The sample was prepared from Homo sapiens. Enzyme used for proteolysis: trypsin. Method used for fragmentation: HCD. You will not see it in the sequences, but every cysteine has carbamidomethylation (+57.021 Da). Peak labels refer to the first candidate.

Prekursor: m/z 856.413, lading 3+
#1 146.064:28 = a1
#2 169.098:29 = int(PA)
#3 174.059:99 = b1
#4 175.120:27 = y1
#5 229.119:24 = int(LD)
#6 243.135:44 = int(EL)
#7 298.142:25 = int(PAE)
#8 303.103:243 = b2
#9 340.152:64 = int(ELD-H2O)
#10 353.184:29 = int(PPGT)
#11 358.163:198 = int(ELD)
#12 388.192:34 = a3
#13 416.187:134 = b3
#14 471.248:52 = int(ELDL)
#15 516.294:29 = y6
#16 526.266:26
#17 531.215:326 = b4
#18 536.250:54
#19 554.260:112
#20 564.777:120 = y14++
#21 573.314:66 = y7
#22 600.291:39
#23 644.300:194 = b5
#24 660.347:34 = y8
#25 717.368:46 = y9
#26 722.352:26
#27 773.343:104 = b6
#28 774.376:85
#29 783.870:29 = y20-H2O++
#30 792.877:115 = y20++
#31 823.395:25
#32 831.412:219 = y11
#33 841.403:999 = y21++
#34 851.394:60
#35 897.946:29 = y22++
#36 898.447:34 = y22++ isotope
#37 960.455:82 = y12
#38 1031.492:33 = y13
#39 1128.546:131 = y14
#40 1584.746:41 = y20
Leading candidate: (ac)-MELDLELPPGTGGSPAEGGGSGGGGGLR
How sure: 99%
Modified residues: acetylation on the N-terminus
Explained intensity: 90%
Cleavages seen: 17 of 27
From protein: PPP2R1A-PPP2R2A-interacting phosphatase regulator 1 (PABIR1, Q96E09)
Protein's organism: Homo sapiens
Measured neutral mass: 2566.217 Da
Order not fixed by the main ion series: P9-S14, G23-L27